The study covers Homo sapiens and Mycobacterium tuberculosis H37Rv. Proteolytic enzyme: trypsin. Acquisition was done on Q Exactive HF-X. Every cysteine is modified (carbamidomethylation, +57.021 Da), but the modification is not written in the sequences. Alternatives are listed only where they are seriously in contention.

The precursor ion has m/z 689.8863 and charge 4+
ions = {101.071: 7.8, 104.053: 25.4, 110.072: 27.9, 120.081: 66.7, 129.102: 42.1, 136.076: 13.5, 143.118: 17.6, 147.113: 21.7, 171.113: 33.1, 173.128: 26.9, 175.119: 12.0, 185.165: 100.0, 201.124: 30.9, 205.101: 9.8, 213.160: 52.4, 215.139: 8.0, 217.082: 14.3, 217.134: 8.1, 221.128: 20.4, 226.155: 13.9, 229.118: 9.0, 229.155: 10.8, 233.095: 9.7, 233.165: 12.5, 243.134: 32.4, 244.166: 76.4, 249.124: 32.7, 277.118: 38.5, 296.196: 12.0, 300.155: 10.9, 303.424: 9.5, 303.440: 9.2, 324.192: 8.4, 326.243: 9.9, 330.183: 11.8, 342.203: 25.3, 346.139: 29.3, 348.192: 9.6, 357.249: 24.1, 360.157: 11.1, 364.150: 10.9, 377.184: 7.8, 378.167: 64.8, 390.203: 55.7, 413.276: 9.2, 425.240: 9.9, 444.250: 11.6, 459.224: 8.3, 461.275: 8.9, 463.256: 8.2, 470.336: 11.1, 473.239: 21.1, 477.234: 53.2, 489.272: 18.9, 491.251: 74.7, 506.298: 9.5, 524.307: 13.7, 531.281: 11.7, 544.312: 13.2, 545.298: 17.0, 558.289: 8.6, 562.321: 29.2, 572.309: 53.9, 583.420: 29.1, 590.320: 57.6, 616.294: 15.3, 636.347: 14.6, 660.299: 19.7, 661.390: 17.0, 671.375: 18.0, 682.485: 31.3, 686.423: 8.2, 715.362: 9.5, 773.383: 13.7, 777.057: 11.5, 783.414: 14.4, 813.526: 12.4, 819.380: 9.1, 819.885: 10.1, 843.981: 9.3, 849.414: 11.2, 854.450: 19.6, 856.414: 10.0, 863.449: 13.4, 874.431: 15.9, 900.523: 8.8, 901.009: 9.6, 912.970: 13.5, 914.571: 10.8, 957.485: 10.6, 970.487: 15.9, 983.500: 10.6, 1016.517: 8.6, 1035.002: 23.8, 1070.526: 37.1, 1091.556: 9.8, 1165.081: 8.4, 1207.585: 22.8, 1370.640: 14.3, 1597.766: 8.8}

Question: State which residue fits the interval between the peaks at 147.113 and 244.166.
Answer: It works out to 97.053, which fits proline (P) (residue mass 97.053).

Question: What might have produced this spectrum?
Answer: VAESTQVLELPFKGDDITMVLILPK (99%)

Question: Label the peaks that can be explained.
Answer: 147.113 = y1; 244.166 = y2; 357.249 = y3; 470.336 = y4; 583.420 = y5; 682.485 = y6; 813.526 = y7; 914.571 = y8; 843.981 = y15²⁺; 900.523 = y16²⁺; 171.113 = b2; 300.155 = b3; 616.294 = b6; 715.362 = b7; 957.485 = b9; 129.102 = y1-H2O; 226.155 = y2-H2O; 912.970 = b17-H2O²⁺; 143.118 = a2; 324.192 = internal-VLE-H2O; 326.243 = internal-VLI; 342.203 = internal-VLE; 660.299 = internal-PFKGDD; 101.071 = immonium Q; 104.053 = immonium M; 120.081 = immonium F
Another precursor seems to contribute: LVDTFLEDVKNLYHSEAFSINFR/4 at m/z 690.10, with 175.119 = y1; 213.160 = b2; 636.347 = y5; 783.414 = y6; 854.450 = y7; 983.500 = y8; 1070.526 = y9; 1207.585 = y10